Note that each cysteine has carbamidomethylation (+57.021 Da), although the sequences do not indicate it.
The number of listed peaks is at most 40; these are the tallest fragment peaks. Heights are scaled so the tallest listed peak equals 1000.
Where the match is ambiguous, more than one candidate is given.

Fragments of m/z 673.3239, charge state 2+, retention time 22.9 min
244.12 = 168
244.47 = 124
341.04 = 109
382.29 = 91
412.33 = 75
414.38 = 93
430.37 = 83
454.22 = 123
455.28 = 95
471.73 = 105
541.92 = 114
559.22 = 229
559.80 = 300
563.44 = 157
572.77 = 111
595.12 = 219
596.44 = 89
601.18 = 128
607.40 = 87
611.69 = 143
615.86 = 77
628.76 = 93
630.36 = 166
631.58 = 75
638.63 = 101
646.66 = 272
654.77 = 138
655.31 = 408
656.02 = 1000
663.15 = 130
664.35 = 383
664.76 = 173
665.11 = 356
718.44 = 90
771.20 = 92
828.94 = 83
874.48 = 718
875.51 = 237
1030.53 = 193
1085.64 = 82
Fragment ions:
244.12  y2
718.44  y7
874.48  y9
1030.53  y11
572.77  y12++
454.22  b5-H2O
664.35  precursor-H2O++
875.51  y9 isotope
Peptide matches:
1. SNNGVGVNSDGTPK (confidence 0.90)
Elemental formula: C53H88N18O23 | Monoisotopic mass: 1344.6270 Da | Mass error: +4.7 ppm | Explained intensity: 27% | Backbone bonds with an ion: 5 of 13 | Order not fixed by the main ion series: S1-N2, G4-V5, G6-V7, N8-T12, P13-K14

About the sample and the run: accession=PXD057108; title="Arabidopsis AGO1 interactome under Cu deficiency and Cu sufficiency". The sample was sourced from Arabidopsis thaliana. Recorded for this sample: strain: Col-0; material: seedlings; time: 12 days growth; extract: Strep-Tactin affinity purification of TST-AGO1 complexes. Protease used: trypsin. The peptide ions were fragmented by CID; the mass spectrometer was Orbitrap Fusion. Fragment masses are of low resolution, good to about 0.5 m/z.